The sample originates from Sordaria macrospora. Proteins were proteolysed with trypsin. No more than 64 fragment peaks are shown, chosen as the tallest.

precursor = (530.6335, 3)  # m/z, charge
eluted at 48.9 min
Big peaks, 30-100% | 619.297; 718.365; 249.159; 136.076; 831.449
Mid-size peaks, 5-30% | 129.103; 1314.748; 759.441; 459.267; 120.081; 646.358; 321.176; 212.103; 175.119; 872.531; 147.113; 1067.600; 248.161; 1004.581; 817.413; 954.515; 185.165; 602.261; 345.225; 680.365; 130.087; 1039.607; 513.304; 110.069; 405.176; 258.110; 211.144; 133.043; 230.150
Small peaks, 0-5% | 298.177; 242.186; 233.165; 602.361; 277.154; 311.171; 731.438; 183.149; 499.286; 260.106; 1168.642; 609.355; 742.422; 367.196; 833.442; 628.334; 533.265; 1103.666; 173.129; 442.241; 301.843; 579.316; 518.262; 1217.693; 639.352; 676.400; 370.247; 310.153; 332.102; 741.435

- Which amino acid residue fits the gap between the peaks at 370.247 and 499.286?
  That is a gap of 129.039, so it matches glutamate (E) (residue mass 129.043).

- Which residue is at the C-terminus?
  Arginine [R].

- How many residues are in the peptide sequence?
  Number of residues: 13.

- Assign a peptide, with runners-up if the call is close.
  LKQEFILVC(cam)NGIR, probability 99%

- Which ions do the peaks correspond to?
  F immonium = 120.081, C(cam) immonium = 133.043, y1 = 175.119, b2 = 242.186, int(QE) = 258.110, int(VC(cam)) = 260.106, y5^2 = 310.153, int(C(cam)NG) = 332.102, y3 = 345.225, b3 = 370.247, int(QEF) = 405.176, y4-NH3 = 442.241, y4 = 459.267, b4 = 499.286, int(QEFI) = 518.262, y5 = 619.297, b5 = 646.358, y6 = 718.365, b6-H2O = 741.435, b6-NH3 = 742.422, b6 = 759.441, y7 = 831.449, b7 = 872.531

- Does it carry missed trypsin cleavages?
  Missed cleavages: 1; C-terminal to K2.

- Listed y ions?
  y1, y3, y4, y5, y6 and y7.

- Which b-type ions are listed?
  b2, b3, b4, b5, b6 and b7.

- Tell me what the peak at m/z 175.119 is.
  Assignment for m/z 175.119: y1, i.e. the last residue (R), charge 1+.